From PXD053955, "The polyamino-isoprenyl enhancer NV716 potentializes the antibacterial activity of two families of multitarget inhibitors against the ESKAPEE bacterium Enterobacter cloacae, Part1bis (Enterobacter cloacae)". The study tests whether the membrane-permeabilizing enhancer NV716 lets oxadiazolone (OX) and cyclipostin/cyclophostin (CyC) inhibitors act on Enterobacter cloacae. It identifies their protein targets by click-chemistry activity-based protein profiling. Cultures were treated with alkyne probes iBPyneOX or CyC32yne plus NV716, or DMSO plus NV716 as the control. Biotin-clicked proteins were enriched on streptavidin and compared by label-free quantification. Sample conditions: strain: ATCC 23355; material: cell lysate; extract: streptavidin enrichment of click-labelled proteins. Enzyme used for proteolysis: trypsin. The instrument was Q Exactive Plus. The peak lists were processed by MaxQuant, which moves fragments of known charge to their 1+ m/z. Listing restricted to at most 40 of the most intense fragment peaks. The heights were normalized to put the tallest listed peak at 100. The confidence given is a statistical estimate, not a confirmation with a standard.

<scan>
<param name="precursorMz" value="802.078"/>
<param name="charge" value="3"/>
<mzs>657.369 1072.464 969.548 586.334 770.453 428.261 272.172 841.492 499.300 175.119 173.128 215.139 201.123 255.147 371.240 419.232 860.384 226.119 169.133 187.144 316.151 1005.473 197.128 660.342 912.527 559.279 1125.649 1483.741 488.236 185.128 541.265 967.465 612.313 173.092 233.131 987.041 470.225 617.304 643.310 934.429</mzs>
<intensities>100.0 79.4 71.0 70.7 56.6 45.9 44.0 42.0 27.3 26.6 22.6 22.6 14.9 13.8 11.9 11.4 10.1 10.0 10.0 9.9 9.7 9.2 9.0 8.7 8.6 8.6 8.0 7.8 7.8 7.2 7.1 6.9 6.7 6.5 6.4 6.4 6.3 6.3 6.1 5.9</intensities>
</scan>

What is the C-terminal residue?
Arginine, i.e. R.

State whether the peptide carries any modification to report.
No modifications to list.

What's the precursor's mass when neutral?
Mass (neutral) 2403.212 Da, computed as (m/z − 1.00728) × 3.

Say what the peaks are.
175.119 y1 +R; 272.172 y2 +P; 371.240 y3 +V; 428.261 y4 +G; 499.300 y5 +A; 586.334 y6 +S; 657.369 y7 +A; 770.453 y8 +L; 841.492 y9 +A; 912.527 y10 +A; 969.548 y11 +G; 1125.649 y13 +GV; 1483.741 y16 +NED; 201.123 b2 +SI; 316.151 b3 +D; 488.236 b5 +TA; 255.147 y2-NH3; 470.225 b5-H2O; 541.265 b6-H2O; 173.128 a2; 169.133 int(VP-CO); 173.092 int(TA); 185.128 int(AL); 197.128 int(VP)

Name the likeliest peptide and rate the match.
SIDTAAAYKNEDGVGAALASAGVPR
Certainty: 0.99